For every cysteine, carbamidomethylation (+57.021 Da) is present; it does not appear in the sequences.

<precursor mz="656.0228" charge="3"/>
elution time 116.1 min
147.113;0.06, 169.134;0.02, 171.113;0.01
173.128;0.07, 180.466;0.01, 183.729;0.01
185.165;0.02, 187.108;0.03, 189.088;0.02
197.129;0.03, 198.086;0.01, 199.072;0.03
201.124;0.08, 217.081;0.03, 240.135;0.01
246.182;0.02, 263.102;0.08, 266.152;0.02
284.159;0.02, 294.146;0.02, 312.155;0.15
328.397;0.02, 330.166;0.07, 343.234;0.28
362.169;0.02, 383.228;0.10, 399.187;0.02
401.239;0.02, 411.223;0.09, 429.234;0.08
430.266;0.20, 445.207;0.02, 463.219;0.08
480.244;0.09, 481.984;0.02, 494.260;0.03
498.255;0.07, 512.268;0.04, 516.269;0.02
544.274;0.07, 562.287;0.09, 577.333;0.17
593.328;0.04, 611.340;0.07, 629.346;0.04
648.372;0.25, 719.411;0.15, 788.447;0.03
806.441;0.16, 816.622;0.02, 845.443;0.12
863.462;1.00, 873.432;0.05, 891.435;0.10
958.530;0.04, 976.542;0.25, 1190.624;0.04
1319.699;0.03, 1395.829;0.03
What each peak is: 147.113 y1 +K, 246.182 y2 +V, 343.234 y3 +P, 430.266 y4 +S, 577.333 y5 +F, 648.372 y6 +A, 719.411 y7 +A, 806.441 y8 +S, 863.462 y9 +G, 976.542 y10 +L, 217.081 b2 +ES, 330.166 b3 +L, 429.234 b4 +V, 516.269 b5 +S, 629.346 b6 +I, 891.435 b8 +FD, 845.443 y9-H2O, 958.530 y10-H2O, 1319.699 y13-H2O, 199.072 b2-H2O, 312.155 b3-H2O, 411.223 b4-H2O, 498.255 b5-H2O, 611.340 b6-H2O, 873.432 b8-H2O, 189.088 a2, 401.239 a4, 169.134 PV-CO internal, 171.113 LG internal, 173.128 SL-CO internal, 187.108 VS internal, 197.129 PV internal, 201.124 SL internal, 263.102 FD internal, 266.152 SPV-H2O internal, 284.159 SPV internal, 362.169 FDV internal, 463.219 SIFD internal
Suggested sequence: ESLVSIFDVLGSAAFSPVK
Confidence in the match: very strong
Calculated mass: 1965.0459 Da; Error: +0.3 ppm; Backbone bonds with an ion: 16 of 18; Protein's organism: Sordaria macrospora; Precursor neutral mass: 1965.047 Da; Cleavage: one end was not made by the enzyme; Order taken from the database: E1-S2, F7-D8

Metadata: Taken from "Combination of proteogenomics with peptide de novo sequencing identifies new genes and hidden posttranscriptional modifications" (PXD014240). The sample was taken from Sordaria macrospora. Experimental condition: strain: R19027 (wild type); genotype: wild type; genome: PRJNA391581; material: mycelium; time: 7 days; medium: BMM liquid medium; method: trypsin digestion, pH 8. Cleaved with trypsin.